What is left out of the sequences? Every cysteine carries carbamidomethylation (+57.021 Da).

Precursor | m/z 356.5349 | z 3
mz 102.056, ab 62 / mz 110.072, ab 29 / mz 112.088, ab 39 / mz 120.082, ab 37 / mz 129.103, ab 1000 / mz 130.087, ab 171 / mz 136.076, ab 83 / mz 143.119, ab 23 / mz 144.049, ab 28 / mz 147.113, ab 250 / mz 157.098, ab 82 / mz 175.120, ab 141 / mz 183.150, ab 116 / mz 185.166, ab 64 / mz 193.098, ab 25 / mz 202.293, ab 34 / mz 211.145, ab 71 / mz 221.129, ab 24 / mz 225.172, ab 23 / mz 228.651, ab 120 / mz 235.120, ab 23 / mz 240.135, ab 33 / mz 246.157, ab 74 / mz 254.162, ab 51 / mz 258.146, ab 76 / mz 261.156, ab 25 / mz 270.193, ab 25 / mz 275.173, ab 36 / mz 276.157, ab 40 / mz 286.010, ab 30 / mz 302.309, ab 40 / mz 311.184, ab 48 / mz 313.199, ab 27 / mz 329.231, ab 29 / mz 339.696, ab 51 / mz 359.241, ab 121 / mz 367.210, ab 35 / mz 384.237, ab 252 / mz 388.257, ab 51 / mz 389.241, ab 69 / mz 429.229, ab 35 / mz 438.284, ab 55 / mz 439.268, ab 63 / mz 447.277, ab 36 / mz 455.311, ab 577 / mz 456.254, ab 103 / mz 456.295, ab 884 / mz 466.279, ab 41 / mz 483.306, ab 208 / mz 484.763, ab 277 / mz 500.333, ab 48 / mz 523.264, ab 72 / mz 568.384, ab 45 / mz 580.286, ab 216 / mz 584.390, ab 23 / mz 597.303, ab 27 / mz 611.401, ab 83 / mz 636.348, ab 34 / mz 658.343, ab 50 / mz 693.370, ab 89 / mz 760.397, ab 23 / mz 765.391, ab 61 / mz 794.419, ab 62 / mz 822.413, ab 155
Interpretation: VGPGPLGDLSR [0.90]
Precursor mass error: +5.4 ppm | Explained intensity: 24% | Bond coverage: 3 of 10 | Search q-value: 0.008 | Source protein: Gap junction protein (GJA8, F1MHI7) | Residues: 311-321 | Protein's organism: Bos taurus | Residues whose order the peaks leave open: P3-S10
Ion assignments: imm R-17 112.088 | a2 129.103 | b2 157.098 | y1 175.120 | y9^2 456.254 | y10^2 484.763

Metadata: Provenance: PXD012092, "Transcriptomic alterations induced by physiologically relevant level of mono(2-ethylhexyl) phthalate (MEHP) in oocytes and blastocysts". The sample material stems from Bos taurus. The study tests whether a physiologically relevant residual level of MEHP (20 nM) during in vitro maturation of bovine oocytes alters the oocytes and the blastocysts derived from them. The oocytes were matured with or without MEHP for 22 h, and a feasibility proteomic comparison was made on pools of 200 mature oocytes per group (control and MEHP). Conditions of this sample: material: in vitro matured oocytes (pool of 200). Digestion protease: trypsin. MS instrument: Q Exactive.